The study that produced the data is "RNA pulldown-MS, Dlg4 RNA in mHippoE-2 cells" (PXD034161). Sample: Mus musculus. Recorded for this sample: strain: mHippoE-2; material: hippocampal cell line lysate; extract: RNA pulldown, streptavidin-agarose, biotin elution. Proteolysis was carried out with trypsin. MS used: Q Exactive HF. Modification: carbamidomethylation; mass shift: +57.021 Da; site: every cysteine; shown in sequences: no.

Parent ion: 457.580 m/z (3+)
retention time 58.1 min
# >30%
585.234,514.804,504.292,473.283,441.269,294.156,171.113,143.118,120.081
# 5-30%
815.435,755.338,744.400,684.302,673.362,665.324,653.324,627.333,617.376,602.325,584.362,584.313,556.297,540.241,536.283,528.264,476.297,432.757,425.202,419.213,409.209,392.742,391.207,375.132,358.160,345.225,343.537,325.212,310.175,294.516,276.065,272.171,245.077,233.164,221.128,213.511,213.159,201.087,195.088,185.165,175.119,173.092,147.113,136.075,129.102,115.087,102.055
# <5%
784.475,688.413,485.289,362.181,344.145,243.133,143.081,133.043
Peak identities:
  175.119 y1
  345.225 y3
  473.283 y4
  602.325 y5
  673.362 y6
  744.400 y7
  815.435 y8
  213.159 b2
  556.297 b5
  627.333 b6
  584.313 y5-18
  185.165 a2
  344.145 int(EDV)
  358.160 int(LED)
  102.055 Imm-E
Hits:
1. VLEDVAAAEQGLR (99%)
Elemental formula: C58H99N17O21 | Matched intensity: 23% | Bond coverage: 8 of 12 | Protein match: Death-associated protein kinase 3 (Dapk3, O54784) | Location: 323-335
Likely co-fragmented peptide: GHVPLIAVCDYK/3 at m/z 457.91, with y1 147.113, b2 195.088, b3 294.156, y2 310.175, b4 391.207, y3 425.202, b5 504.292, y4 585.234, b6 617.376, y5 684.302, b7 688.413, y6 755.338